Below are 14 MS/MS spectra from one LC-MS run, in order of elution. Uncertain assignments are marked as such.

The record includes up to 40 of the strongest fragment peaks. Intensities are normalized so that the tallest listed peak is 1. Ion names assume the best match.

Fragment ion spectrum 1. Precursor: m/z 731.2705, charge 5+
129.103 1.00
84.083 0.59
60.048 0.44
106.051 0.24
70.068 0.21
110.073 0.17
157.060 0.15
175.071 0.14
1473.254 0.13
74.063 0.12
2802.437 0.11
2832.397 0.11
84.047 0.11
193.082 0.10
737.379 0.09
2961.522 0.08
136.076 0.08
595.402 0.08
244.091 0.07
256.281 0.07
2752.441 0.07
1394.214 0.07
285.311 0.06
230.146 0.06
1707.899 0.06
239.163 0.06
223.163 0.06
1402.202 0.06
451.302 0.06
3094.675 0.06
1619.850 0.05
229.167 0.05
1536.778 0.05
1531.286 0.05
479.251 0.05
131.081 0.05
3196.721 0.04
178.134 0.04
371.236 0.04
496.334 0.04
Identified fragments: no ion series assigned
Ranked matches: no peptide assigned

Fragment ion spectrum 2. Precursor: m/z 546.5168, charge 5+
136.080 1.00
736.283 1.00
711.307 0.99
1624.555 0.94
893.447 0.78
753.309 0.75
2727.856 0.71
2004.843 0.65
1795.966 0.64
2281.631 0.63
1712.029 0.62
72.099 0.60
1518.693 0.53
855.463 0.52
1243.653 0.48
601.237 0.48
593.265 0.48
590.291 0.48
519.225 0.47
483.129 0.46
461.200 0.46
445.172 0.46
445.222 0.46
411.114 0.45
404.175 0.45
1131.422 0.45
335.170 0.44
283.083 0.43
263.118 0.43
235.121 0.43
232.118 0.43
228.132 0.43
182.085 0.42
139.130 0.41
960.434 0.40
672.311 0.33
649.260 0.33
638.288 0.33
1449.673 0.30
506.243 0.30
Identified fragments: no ion series assigned
Ranked matches: no reliable match

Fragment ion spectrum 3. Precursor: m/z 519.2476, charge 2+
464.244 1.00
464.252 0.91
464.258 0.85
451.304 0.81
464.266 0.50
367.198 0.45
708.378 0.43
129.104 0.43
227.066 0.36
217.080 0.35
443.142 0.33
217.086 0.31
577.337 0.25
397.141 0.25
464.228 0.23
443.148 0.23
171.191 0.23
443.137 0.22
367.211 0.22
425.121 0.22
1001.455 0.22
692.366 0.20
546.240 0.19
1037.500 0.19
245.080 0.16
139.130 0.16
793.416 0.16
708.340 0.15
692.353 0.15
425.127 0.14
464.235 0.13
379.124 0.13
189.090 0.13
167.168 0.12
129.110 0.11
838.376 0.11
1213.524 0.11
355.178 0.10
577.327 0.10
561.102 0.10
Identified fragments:
y3 +KGY	367.198
y4 +P	464.252
y5 +I	577.337
y6 +D	692.366
y7 +T	793.416
b2 +ED	245.080
b2-H2O	227.066
b4-H2O	443.142
a2	217.080
Ranked matches:
- EDTDIPKGY (confident, 98%)

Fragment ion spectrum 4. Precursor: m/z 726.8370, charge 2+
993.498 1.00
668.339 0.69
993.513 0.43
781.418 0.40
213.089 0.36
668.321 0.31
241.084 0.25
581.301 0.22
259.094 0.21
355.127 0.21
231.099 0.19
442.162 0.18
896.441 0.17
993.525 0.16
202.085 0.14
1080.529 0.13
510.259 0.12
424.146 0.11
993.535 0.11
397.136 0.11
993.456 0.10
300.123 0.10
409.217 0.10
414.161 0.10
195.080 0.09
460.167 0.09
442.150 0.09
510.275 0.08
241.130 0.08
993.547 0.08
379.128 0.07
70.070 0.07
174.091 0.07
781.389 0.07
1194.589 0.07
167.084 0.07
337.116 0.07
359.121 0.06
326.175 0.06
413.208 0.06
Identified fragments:
y3 +RAY	409.217
y4 +T	510.275
y5 +A	581.301
y6 +S	668.339
y7 +I	781.418
y8 +D	896.441
y9 +P	993.498
y10 +S	1080.529
y11 +N	1194.589
b2 +EE	259.094
b4 +NS	460.167
b2-H2O	241.084
b3-H2O	355.127
b4-H2O	442.162
a2	231.099
int. NSPD	414.161
Ranked matches:
- EENSPDISATRAY (confident, 99%)

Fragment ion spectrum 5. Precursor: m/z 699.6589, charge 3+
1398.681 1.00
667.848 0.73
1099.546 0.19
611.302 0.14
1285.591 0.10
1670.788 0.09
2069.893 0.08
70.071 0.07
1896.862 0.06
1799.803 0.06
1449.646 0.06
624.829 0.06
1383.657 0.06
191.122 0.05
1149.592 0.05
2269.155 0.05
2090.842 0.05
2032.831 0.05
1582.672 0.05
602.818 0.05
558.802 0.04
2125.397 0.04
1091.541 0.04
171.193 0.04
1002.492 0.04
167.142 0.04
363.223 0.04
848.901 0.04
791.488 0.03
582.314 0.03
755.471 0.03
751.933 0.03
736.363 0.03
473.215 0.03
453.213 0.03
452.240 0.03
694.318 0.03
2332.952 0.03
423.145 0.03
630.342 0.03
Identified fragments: no ion series assigned
Ranked matches: none found

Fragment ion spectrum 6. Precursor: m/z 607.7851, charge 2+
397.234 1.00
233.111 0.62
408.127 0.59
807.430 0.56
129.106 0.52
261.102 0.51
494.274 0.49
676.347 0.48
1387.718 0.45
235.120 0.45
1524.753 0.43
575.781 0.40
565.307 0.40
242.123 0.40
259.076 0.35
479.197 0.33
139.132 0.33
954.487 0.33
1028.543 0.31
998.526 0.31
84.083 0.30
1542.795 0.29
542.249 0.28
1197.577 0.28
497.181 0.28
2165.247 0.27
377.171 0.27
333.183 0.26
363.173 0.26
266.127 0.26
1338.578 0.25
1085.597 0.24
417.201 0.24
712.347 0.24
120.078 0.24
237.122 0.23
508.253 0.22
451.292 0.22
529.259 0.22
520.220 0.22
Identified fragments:
y4	494.274
y5 +A	565.307
y7 +LE	807.430
y8 +M[+15.9949]	954.487
b3 +MEM[+15.9949]	408.127
y6-H2O	676.347
p-CH4SO²⁺	575.781
Ranked matches:
- MEM[+15.9949]LEAPHQL (likely, 65%)
- M[+15.9949]EMLEAPHQL (unlikely, 20%)
- other (unlikely, 15%)
The doubt is over which residue is modified.

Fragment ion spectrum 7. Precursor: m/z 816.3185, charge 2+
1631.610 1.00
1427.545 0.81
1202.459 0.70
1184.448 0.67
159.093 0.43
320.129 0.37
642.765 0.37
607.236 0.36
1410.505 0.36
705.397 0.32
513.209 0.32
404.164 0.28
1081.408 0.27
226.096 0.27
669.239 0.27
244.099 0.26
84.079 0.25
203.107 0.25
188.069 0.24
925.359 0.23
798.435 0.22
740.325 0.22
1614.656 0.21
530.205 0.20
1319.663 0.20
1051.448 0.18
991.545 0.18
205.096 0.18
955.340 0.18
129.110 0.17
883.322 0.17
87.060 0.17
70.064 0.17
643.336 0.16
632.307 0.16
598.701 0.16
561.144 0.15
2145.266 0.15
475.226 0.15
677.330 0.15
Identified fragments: no ion series assigned
Ranked matches: no reliable match

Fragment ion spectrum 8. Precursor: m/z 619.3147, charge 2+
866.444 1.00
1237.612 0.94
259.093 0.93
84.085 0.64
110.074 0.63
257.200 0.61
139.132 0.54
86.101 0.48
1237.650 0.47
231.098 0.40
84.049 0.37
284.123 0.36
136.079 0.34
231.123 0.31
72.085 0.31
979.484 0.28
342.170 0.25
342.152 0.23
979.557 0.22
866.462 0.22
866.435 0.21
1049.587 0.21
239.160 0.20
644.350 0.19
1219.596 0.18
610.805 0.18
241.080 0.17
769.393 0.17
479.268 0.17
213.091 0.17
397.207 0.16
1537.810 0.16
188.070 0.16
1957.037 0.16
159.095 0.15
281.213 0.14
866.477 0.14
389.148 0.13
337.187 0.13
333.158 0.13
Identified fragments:
y2 +HW	342.152
y6	769.393
y7 +P	866.444
b2 +EE	259.093
b2-H2O	241.080
a2	231.098
p-NH3²⁺	610.805
int. PAD	284.123
int. LPAD	397.207
imm H	110.074
Ranked matches:
- EELPADLKHW (likely, 80%)
- other (unlikely, 20%)

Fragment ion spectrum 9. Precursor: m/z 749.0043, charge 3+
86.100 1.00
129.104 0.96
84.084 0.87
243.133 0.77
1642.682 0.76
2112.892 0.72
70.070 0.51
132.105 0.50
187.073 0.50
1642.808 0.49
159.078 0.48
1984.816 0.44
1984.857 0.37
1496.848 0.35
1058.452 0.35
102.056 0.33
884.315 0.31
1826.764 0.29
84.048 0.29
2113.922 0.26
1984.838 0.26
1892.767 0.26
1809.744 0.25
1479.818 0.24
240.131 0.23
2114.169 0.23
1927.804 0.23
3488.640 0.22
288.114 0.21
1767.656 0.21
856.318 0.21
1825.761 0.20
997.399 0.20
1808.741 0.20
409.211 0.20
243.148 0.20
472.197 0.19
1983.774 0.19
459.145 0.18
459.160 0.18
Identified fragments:
b8	884.315
b9 +L	997.399
b15	1642.682
b17 +PS	1826.764
b18 +T	1927.804
b19 +G	1984.857
b20 +E	2113.922
y2-H2O	243.133
b17-H2O	1808.741
b17-NH3	1809.744
a8	856.318
imm E	102.056
Ranked matches:
- GGDDDWTHLSSKEVDPSTGEL (probable, 90%)

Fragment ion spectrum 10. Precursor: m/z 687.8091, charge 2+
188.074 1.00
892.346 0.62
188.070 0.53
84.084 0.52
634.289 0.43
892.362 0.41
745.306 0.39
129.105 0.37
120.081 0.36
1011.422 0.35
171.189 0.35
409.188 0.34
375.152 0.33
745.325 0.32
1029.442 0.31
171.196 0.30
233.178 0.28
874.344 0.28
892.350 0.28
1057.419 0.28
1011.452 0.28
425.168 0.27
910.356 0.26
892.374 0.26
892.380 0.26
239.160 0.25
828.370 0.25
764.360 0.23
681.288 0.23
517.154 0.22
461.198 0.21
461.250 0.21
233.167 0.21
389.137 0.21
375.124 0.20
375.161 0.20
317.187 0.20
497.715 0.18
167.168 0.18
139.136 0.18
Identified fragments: no ion series assigned
Ranked matches: unknown

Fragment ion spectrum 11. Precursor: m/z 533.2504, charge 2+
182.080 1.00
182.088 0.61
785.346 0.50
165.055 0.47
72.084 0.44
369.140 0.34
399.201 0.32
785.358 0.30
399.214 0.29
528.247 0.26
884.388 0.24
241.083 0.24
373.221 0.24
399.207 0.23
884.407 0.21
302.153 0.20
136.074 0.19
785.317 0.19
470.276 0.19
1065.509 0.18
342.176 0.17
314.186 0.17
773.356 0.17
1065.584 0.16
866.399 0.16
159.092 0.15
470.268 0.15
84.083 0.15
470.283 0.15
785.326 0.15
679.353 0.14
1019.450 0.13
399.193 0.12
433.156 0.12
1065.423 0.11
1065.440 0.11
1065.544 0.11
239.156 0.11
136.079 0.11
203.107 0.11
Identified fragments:
y1 +Y	182.080
y6	679.353
b7	785.346
b8 +V	884.407
b2-H2O	241.083
b3-H2O	369.140
b8-H2O	866.399
int. PPFG	399.201
imm Y	136.074
Ranked matches:
- EEQPPFGVY (likely, 75%)
- other (unlikely, 25%)

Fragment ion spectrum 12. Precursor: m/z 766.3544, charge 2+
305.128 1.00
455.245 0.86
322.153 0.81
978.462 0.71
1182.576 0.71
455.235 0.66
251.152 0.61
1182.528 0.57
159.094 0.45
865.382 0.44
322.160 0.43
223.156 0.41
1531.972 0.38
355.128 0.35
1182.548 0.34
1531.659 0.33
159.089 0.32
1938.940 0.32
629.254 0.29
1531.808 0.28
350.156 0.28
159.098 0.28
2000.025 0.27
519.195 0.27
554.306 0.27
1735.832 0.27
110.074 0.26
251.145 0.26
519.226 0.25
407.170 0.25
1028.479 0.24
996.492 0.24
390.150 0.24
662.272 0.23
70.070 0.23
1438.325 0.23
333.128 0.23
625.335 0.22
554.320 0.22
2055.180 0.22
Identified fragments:
y3 +HLW	455.245
y4 +V	554.306
y5 +A	625.335
y8 +QDQ	996.492
y10 +GE	1182.548
b2 +WY	350.156
b3 +G	407.170
y8-H2O	978.462
a2	322.153
imm H	110.074
imm W	159.094
Ranked matches:
- WYGEQDQAVHLW (confident, 98%)

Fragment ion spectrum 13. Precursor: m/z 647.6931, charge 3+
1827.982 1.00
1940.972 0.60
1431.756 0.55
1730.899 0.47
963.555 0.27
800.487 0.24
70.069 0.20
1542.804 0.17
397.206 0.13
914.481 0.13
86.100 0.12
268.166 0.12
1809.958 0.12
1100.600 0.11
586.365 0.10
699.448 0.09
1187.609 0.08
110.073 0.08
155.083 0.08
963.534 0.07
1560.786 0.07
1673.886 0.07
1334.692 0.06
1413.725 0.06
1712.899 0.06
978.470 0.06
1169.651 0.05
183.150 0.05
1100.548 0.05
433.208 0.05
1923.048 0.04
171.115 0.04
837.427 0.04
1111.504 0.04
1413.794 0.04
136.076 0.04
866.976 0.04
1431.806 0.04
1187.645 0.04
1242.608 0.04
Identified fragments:
y5	586.365
y6 +L	699.448
y7 +T	800.487
y8 +Y	963.555
y9 +H	1100.600
y10 +S	1187.645
y11 +F	1334.692
y12 +P	1431.756
y13 +E	1560.786
y14 +L	1673.886
y15 +G	1730.899
y16 +P	1827.982
y16²⁺	914.481
b3 +LPG	268.166
b11	1242.608
y10-H2O	1169.651
y12-H2O	1413.725
y13-H2O	1542.804
y15-H2O	1712.899
y16-H2O	1809.958
a2	183.150
int. PGLE	397.206
imm H	110.073
imm Y	136.076
Ranked matches:
- LPGLEPFSHYTLNVRVV (confident, 99%)

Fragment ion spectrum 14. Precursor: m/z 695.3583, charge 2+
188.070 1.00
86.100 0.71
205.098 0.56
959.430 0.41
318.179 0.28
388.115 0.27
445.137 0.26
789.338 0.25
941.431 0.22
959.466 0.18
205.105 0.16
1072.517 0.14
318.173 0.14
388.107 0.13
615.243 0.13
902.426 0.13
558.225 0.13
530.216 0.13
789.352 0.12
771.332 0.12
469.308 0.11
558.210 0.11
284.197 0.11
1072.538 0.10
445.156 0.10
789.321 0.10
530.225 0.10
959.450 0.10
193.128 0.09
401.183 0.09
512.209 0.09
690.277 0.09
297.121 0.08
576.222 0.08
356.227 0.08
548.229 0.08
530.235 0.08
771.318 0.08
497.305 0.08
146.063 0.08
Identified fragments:
y1 +W	205.098
y2 +L	318.179
b5	576.222
b7 +GG	690.277
b8 +V	789.338
b9 +L	902.426
b10 +G	959.450
b11 +L	1072.538
b3-H2O	388.115
b4-H2O	445.137
b5-H2O	558.225
b6-H2O	615.243
b8-H2O	771.332
b10-H2O	941.431
int. LGL	284.197
Ranked matches:
- EEM[+15.9949]GIGGVLGLLW (confident, 99%)

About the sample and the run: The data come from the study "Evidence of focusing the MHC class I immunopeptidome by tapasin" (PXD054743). Sample organism: Homo sapiens. Conditions of this sample: strain: LCL 721.220; material: B-lymphoblast cell line; genotype: HLA-B*44:02 with tapasin; extract: MHC class I immunoaffinity purified peptides, acid eluted; fraction: 8. The peptides were not produced by a protease digestion step. Instrument used: TripleTOF 5600.